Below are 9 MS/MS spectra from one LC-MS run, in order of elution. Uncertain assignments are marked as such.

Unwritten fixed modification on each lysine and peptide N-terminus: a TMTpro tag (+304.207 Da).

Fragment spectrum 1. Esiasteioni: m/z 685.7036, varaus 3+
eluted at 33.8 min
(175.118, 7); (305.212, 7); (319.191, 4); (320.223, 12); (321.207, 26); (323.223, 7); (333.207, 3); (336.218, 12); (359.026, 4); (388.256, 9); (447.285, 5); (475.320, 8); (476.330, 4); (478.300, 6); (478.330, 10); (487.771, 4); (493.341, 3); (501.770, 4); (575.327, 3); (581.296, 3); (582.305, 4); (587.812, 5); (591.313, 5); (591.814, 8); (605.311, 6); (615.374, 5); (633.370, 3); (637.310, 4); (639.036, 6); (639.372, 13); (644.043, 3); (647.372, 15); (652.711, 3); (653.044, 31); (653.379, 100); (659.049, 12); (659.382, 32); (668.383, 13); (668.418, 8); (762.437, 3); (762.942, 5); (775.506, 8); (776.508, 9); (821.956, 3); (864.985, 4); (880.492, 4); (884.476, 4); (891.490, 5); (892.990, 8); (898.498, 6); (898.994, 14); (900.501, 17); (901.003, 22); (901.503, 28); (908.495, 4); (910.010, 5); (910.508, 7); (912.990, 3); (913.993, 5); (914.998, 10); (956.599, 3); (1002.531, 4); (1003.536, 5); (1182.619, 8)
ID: EGRPQEPT(ph)PAKR at M+1 (about even)
Ion assignments:
y1: 175.118
tag ion: 305.212
y4²⁺: 388.256
y6-H3PO4²⁺: 478.300
b8-H3PO4²⁺: 591.313
y7²⁺: 591.814
b3: 647.372
p-H3PO4³⁺: 652.711
p-H3PO4³⁺+i: 653.044
y4: 775.506
y4+i: 776.508
b11-H3PO4²⁺: 891.490
y7: 1182.619

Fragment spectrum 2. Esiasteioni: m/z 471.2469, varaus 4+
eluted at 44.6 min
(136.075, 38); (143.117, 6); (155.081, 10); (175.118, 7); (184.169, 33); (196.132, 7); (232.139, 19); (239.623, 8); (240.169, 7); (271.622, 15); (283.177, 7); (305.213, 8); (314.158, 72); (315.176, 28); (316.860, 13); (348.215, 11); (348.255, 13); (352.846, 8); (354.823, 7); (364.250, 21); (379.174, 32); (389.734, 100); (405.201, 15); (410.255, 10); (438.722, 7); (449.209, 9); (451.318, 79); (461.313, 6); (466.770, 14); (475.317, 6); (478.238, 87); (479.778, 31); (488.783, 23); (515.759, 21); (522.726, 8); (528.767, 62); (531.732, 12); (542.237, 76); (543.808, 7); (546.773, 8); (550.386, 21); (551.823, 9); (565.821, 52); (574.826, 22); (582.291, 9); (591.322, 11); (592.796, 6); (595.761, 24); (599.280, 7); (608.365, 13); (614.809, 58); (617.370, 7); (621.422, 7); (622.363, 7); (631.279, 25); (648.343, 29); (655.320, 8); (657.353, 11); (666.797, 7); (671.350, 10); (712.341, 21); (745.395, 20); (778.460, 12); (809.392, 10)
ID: RGSET(ph)M(ox)AGAAVK (about even); alternatively RGS(ph)ETM(ox)AGAAVK (about even)
Ion assignments under the best match:
tag ion: 305.213
b5-H2O²⁺: 449.209
y1: 451.318
b1: 461.313
b6-H2O²⁺: 522.726
b6²⁺: 531.732
b8-H3PO4²⁺: 546.773
y2: 550.386
b9-H3PO4²⁺: 582.291
b8²⁺: 595.761
y3: 621.422
b9²⁺: 631.279
b10²⁺: 666.797

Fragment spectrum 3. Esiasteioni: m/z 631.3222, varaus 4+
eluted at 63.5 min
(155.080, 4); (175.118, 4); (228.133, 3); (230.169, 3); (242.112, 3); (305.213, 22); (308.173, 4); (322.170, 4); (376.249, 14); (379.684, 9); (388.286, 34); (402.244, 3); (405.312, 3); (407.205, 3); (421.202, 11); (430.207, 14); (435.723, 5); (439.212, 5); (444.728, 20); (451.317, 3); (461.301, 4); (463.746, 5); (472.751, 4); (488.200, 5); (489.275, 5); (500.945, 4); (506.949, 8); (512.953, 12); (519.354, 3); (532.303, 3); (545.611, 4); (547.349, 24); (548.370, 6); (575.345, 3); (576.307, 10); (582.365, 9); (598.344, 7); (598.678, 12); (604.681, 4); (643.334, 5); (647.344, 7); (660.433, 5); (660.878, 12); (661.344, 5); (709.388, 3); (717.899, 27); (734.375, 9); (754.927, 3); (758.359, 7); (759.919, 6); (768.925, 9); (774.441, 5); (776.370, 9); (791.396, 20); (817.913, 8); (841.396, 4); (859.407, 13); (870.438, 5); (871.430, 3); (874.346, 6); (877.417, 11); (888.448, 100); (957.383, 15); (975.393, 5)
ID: ASS(ph)EDTLNKPGSASSGVAR (about even); alternatively AS(ph)SEDTLNKPGSASSGVAR (about even)
Ion assignments under the best match:
int PG: 155.080
y1: 175.118
int LN: 228.133
int PGS: 242.112
tag ion: 305.213
b1: 376.249
y4: 402.244
y10-H2O²⁺: 435.723
y10²⁺: 444.728
y5: 489.275
int NK-CO: 519.354
b3-H3PO4: 532.303
int NK: 547.349
y6: 576.307
y7: 647.344
int LNK: 660.433
y11²⁺: 660.878
b4-H3PO4: 661.344
y12-NH3²⁺: 709.388
y12²⁺: 717.899
y8: 734.375
b9-H3PO4²⁺: 768.925
y13²⁺: 774.441
b5-H3PO4: 776.370
y9: 791.396
b9²⁺: 817.913
y10-H2O: 870.438
y10-NH3: 871.430
b5: 874.346
b6-H3PO4: 877.417
y10: 888.448
b6-H2O: 957.383
b6: 975.393

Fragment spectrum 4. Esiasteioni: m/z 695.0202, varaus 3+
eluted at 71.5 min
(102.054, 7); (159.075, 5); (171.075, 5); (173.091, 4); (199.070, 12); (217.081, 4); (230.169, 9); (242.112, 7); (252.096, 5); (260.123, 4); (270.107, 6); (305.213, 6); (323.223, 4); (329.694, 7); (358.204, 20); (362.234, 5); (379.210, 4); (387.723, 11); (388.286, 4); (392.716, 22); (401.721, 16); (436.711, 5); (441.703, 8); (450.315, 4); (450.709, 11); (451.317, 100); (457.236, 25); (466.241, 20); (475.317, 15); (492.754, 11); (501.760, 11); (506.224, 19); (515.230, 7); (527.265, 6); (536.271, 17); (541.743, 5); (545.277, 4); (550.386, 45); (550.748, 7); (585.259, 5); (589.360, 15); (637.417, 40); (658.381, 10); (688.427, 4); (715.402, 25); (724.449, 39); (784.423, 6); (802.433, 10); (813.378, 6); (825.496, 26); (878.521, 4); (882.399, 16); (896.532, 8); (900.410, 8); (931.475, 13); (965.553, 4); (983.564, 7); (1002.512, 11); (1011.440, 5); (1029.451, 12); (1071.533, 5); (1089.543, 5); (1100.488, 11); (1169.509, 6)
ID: GLNS(ph)GSEASATSSVK (almost certain)
Ion assignments:
imm. E: 102.054
int AS: 159.075
int AT: 173.091
int SE-H2O: 199.070
int SE: 217.081
int SAT-H2O: 242.112
int SAT: 260.123
tag ion: 305.213
b1: 362.234
y1: 451.317
b2: 475.317
y2: 550.386
b3: 589.360
y3: 637.417
b4-H3PO4: 658.381
b5-H3PO4: 715.402
y4: 724.449
b6-H3PO4: 802.433
b5: 813.378
y5: 825.496
y6-H2O: 878.521
b6-H2O: 882.399
y6: 896.532
b6: 900.410
b7-H3PO4: 931.475
y7-H2O: 965.553
y7: 983.564
b8-H3PO4: 1002.512
b7-H2O: 1011.440
b7: 1029.451
b9-H3PO4: 1089.543
b8: 1100.488
b9-H2O: 1169.509

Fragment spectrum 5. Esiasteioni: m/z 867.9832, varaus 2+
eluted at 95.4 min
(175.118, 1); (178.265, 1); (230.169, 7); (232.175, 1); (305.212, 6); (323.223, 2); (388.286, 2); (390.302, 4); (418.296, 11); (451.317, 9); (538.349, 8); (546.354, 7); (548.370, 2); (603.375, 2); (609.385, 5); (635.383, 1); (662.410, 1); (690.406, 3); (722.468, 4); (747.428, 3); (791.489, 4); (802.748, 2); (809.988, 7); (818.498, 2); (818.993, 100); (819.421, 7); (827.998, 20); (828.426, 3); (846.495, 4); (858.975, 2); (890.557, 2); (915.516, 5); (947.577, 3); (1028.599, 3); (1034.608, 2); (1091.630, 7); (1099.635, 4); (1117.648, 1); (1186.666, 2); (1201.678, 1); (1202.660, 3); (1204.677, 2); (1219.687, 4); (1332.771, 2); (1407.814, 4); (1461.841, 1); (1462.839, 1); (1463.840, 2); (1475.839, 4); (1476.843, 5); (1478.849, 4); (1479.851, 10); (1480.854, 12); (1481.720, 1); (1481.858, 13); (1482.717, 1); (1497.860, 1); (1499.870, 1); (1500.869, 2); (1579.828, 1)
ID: LQGSGVS(ph)LASK (almost certain)
Ion assignments:
tag ion: 305.212
a1: 390.302
b1: 418.296
y1: 451.317
y2: 538.349
b2: 546.354
b3: 603.375
y3: 609.385
a4: 662.410
b4: 690.406
y4: 722.468
b5: 747.428
y5-H3PO4: 791.489
a6: 818.498
p-H3PO4²⁺: 818.993
b6: 846.495
p-H2O²⁺: 858.975
y6-H3PO4: 890.557
b7-H3PO4: 915.516
y7-H3PO4: 947.577
b8-H3PO4: 1028.599
y8-H3PO4: 1034.608
y9-H3PO4: 1091.630
b9-H3PO4: 1099.635
b10-H3PO4: 1186.666
y10-H3PO4: 1219.687

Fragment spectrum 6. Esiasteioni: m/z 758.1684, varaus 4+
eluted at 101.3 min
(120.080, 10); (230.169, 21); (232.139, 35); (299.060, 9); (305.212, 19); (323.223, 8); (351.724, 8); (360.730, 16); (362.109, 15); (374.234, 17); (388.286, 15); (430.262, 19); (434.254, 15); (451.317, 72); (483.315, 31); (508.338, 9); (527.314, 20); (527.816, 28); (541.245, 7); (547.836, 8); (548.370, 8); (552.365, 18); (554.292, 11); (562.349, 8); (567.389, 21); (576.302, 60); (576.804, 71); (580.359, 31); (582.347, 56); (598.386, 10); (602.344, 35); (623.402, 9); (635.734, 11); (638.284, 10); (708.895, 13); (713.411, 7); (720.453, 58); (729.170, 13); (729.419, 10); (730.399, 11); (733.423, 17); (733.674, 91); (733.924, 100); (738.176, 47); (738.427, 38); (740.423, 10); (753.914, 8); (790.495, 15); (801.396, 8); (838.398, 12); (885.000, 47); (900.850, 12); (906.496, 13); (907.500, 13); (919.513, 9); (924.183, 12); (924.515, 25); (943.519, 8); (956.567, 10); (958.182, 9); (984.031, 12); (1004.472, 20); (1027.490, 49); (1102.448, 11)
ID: KLDES(ph)PVLKPEFIGHDGR (highly likely)
Ion assignments:
imm. F: 120.080
y2: 232.139
tag ion: 305.212
b3²⁺: 483.315
y5: 541.245
b4²⁺: 547.836
b5-H3PO4²⁺: 582.347
y10²⁺: 730.399
p-H3PO4⁴⁺: 733.674
p-H3PO4⁴⁺+i: 733.924
p-NH3⁴⁺: 753.914
y7: 801.396
y13²⁺: 885.000
y14-H3PO4²⁺: 919.513
y15-H3PO4²⁺: 984.031
y9: 1027.490

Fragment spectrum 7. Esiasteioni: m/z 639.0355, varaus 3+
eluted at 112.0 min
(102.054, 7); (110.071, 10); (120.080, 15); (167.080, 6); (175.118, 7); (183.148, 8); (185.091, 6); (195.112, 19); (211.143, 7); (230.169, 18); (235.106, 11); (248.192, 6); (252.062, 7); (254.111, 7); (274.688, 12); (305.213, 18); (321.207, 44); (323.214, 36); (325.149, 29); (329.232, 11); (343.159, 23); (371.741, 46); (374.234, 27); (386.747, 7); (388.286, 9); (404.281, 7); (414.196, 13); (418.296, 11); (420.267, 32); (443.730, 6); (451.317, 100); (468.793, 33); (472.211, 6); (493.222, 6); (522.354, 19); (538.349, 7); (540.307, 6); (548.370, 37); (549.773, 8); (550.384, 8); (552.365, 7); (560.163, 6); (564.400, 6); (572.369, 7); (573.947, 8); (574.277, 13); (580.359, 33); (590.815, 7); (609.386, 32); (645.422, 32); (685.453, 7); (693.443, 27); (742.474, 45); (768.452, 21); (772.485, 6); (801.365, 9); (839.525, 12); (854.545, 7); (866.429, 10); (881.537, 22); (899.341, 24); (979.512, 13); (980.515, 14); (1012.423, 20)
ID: S(ph)PSPLLPPPPPK (highly likely); alternatively SPS(ph)PLLPPPPPK (less likely)
Ion assignments under the best match:
int PS-H2O: 167.080
int PL-CO: 183.148
int PS: 185.091
int PP: 195.112
int PL: 211.143
y2²⁺: 274.688
tag ion: 305.213
y3²⁺: 323.214
y4²⁺: 371.741
y5²⁺: 420.267
y1: 451.317
y6²⁺: 468.793
b1: 472.211
y2: 548.370
y3: 645.422
y4: 742.474
b5-H3PO4: 768.452
y5: 839.525
b5: 866.429
b6-H3PO4: 881.537
b6: 979.512
b6+i: 980.515

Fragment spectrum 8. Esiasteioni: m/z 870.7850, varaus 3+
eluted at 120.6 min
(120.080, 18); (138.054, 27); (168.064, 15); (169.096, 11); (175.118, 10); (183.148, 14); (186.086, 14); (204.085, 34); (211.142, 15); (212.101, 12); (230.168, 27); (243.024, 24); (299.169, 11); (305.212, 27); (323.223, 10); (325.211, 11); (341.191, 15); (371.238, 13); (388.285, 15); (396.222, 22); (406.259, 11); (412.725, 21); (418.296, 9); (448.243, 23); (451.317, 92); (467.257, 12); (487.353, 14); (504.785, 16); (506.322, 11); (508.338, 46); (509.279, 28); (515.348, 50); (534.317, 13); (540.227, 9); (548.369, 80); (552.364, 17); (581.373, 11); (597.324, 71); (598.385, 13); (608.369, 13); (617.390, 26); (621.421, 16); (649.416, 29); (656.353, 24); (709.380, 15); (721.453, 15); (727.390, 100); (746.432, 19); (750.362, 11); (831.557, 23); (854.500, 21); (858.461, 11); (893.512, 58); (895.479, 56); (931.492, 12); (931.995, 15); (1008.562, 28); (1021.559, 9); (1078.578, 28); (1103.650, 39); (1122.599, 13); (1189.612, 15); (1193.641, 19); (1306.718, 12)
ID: TYSAPAINAIQGGAFES(ph)PK (almost certain)
Ion assignments:
imm. F: 120.080
int AP: 169.096
int NA: 186.086
int AIN: 299.169
tag ion: 305.212
int PAIN: 396.222
b1: 406.259
y1: 451.317
int PAINA: 467.257
y2: 548.369
y3-H3PO4: 617.390
b3: 656.353
b4-H2O: 709.380
b4: 727.390
y4-H3PO4: 746.432
b6: 895.479
b7: 1008.562
y7-H3PO4: 1021.559
y8-H3PO4: 1078.578
b8: 1122.599
b9: 1193.641
b10: 1306.718

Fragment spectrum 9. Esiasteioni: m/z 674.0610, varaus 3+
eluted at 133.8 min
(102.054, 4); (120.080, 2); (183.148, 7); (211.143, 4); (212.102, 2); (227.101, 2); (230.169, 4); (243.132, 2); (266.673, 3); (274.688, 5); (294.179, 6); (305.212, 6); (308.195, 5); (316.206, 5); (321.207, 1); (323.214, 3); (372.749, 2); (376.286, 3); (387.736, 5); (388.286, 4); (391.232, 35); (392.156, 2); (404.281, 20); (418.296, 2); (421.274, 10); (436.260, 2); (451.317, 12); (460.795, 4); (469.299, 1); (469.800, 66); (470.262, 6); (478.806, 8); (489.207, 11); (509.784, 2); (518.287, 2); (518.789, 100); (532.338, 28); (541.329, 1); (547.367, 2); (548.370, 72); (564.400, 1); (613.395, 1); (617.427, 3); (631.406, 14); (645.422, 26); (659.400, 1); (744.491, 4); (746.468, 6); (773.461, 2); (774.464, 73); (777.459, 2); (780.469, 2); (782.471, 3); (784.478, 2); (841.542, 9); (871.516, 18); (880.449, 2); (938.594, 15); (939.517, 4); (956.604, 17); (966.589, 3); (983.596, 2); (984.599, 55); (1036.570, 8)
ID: VQLEPLPPLT(ph)PK (almost certain)
Ion assignments:
imm. E: 102.054
int PL-CO: 183.148
int PL: 211.143
int EP: 227.101
int LE: 243.132
y2²⁺: 274.688
tag ion: 305.212
int PLP: 308.195
y3-H3PO4²⁺: 316.206
y4-H3PO4²⁺: 372.749
a1: 376.286
int PLT(ph): 392.156
b1: 404.281
y5-H3PO4²⁺: 421.274
y1: 451.317
y6-H3PO4²⁺: 469.800
y5²⁺: 470.262
int PPLT(ph): 489.207
y6-H2O²⁺: 509.784
y6²⁺: 518.789
b2: 532.338
y2: 548.370
a3: 617.427
y3-H3PO4: 631.406
b3: 645.422
y4-H3PO4: 744.491
a4: 746.468
b4: 774.464
y5-H3PO4: 841.542
b5: 871.516
y6-H3PO4: 938.594
y5: 939.517
a6: 956.604
b6-H2O: 966.589
b6: 984.599
y6: 1036.570

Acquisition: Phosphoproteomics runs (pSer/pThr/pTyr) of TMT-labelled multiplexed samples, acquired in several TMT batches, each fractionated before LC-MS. Experimental condition: fraction: 5. The proteins had been digested by trypsin. These are HCD spectra.